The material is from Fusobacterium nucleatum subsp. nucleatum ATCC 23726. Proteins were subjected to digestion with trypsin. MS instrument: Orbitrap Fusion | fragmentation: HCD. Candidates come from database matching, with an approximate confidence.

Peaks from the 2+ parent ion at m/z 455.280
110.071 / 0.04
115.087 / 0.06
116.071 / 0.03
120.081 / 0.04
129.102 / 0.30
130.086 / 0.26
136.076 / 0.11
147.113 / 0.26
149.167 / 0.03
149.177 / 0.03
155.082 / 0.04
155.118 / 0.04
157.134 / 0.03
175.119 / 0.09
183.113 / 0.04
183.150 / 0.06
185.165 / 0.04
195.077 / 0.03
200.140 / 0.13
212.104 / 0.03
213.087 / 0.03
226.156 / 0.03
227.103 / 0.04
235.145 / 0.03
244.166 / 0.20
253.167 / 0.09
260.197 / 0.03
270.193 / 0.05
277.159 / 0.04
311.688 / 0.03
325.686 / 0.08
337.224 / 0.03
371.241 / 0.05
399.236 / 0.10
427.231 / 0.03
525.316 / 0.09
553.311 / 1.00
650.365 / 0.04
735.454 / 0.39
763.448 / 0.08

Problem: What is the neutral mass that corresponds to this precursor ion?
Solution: Result 908.545 Da; calc: (m/z − 1.00728) × 2.

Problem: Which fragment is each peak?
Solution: 147.113 y1, 260.197 y2, 270.193 b2, 399.236 b3, 553.311 b5, 277.159 b5++, 650.365 b6, 325.686 b6++, 763.448 b7, 129.102 y1-H2O, 130.086 y1-NH3, 253.167 b2-NH3, 371.241 a3, 525.316 a5, 735.454 a7, 155.082 int(PG), 227.103 int(EP)

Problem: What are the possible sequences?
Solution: LREPGPIK
Match probability: 0.99

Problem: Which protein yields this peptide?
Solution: PTS system, glucose subfamily, IIA component (ptbA, D5REF6), residues 101 to 108.

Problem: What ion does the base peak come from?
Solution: That's b5 at m/z 553.311, in other words the first 5 residues (LREPG), charge 1+.

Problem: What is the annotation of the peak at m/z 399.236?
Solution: The peak at m/z 399.236 comes from b3, that is, the first 3 residues (LRE), charge 1+.

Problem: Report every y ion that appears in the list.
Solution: y1 and y2.